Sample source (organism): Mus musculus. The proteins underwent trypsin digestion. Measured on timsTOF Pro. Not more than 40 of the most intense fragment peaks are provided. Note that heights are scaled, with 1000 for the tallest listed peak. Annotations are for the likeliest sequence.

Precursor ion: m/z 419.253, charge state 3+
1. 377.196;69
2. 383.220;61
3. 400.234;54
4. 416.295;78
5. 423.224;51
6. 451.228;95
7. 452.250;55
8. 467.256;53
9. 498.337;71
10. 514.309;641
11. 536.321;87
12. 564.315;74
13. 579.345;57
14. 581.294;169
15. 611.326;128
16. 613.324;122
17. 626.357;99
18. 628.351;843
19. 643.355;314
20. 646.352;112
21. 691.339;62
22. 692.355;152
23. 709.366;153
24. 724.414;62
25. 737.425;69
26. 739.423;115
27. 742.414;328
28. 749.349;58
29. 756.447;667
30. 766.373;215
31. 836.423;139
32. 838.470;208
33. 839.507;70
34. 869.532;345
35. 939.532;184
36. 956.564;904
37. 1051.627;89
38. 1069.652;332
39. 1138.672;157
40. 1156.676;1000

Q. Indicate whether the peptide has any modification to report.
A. Negative.

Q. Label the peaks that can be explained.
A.
- 514.31: y4
- 628.35: y5 +N
- 756.45: y6 +K
- 869.53: y7 +L
- 956.56: y8 +S
- 1069.65: y9 +L
- 1156.68: y10 +S
- 839.51: b8
- 400.23: y3-NH3
- 611.33: y5-NH3
- 739.42: y6-NH3
- 939.53: y8-NH3
- 1051.63: y9-H2O
- 1138.67: y10-H2O

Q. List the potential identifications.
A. {"VSLSLKNPNKR": "99%"}

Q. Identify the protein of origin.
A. Vacuolar protein sorting-associated protein 26B (Vps26b, Q8C0E2), residues 50 to 60.

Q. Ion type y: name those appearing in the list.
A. y4, y5, y6, y7, y8, y9 and y10.